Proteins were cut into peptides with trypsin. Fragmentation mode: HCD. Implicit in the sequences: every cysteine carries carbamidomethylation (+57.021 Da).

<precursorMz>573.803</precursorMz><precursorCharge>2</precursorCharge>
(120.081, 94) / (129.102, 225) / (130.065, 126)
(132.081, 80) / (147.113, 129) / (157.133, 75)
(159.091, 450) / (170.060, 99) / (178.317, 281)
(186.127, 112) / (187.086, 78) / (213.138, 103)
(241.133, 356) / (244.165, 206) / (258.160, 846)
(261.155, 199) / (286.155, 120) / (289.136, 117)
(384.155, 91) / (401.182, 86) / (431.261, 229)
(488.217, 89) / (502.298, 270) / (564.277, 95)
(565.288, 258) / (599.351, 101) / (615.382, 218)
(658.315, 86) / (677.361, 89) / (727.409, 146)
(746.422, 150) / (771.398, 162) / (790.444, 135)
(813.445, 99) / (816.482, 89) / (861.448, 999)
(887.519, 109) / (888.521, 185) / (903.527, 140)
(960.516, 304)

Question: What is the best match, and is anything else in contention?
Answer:
- WVDMLAGLNK (99%)

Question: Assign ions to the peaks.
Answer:
mz,ion
147.113,y1
261.155,y2
431.261,y4
502.298,y5
615.382,y6
746.422,y7
861.448,y8
960.516,y9
286.155,b2
401.182,b3
129.102,y1-H2O
258.160,a2
565.288,p-NH3²⁺
159.091,imm. W